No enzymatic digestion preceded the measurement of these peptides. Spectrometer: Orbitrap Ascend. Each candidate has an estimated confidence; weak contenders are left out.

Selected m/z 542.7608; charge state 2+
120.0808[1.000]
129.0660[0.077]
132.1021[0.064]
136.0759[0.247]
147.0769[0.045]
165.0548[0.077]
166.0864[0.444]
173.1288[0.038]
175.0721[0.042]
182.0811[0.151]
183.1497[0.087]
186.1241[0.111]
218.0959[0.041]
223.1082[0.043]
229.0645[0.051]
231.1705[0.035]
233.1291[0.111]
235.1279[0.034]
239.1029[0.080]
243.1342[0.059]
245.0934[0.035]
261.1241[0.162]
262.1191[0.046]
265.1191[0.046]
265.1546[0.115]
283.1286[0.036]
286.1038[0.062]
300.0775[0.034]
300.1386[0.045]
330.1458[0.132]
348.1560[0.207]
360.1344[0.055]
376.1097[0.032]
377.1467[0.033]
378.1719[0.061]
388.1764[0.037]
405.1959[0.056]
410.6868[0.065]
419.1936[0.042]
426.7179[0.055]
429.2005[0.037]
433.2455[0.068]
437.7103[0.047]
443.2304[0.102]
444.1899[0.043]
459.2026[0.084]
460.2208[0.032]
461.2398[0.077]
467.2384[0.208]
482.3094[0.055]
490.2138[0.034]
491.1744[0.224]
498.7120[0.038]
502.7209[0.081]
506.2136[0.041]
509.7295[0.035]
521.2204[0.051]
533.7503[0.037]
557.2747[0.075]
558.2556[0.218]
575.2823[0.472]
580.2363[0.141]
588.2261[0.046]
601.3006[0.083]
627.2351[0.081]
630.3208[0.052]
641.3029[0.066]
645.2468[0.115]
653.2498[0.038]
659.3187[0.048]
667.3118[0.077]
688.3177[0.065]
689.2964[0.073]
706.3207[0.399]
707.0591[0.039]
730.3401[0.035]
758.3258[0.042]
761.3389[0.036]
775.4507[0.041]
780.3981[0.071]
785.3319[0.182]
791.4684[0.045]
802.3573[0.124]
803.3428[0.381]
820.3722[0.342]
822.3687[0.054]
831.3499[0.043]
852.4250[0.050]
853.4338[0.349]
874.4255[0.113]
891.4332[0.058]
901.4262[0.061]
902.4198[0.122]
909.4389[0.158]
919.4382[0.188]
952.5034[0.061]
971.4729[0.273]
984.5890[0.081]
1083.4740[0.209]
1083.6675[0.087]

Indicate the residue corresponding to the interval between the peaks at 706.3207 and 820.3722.
The difference is 114.0515, which corresponds to asparagine (N), residue mass 114.0429.

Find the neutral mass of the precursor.
1083.507 Da; that is (m/z − 1.00728) times 2.

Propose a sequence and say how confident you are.
  PYSINMNVF, probability 0.99

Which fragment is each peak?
{"y1": 166.0864, "y2": 265.1546, "b2": 261.1241, "b3": 348.1560, "b4": 461.2398, "b5": 575.2823, "b6": 706.3207, "b7": 820.3722, "b8": 919.4382, "b3-H2O": 330.1458, "b4-H2O": 443.2304, "b5-H2O": 557.2747, "b5-NH3": 558.2556, "b6-H2O": 688.3177, "b6-NH3": 689.2964, "b7-H2O": 802.3573, "b7-NH3": 803.3428, "b8-H2O": 901.4262, "a2": 233.1291, "a4": 433.2455, "precursor-H2O 2+": 533.7503, "internal NMN": 360.1344, "internal NMNV": 459.2026, "immonium F": 120.0808, "immonium Y": 136.0759}

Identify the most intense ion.
Ion immonium F is the peak at m/z 120.0808: the immonium ion of phenylalanine.

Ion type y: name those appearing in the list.
y1 and y2.

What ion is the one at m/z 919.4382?
m/z 919.4382, ion b8, the first 8 residues (PYSINMNV), charge 1+.